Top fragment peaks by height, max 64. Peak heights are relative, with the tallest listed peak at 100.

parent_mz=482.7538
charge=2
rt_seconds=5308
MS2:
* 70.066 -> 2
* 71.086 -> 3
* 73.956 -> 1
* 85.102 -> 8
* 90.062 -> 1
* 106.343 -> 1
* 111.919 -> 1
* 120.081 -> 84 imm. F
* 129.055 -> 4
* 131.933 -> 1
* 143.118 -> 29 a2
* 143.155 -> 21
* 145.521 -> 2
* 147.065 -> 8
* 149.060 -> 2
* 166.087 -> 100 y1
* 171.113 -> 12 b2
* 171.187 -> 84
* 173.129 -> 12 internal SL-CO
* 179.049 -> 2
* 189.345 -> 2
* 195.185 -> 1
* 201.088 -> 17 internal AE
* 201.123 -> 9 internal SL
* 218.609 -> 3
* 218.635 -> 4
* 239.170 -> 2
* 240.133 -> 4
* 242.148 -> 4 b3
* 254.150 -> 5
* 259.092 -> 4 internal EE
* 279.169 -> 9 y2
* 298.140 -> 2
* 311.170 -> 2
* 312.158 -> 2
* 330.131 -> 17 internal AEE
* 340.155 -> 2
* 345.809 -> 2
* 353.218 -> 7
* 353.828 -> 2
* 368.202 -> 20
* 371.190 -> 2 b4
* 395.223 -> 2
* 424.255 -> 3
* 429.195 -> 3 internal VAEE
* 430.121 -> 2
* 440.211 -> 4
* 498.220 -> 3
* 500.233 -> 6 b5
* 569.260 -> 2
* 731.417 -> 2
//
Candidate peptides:
  AVAEEVSLF [98%]
Theoretical neutral mass: 963.4913 Da
Intensity explained: 58%
Cleavages seen: 6 of 8
Species: Homo sapiens
Observed mass: 963.493 Da
Order not shown by the fragments: A1-V2, V6-S7

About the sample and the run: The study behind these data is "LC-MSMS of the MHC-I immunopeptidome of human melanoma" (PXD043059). In terms of species, the sample is from Homo sapiens. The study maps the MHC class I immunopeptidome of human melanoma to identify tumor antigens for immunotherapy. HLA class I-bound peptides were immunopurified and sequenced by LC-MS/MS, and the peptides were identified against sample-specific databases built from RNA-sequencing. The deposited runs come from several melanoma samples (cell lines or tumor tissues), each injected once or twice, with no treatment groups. Sample details: extract: MHC class I immunoprecipitated peptides. Which protease was used? None; the peptides were measured undigested. The mass spectrometer used for acquisition was orbitrap.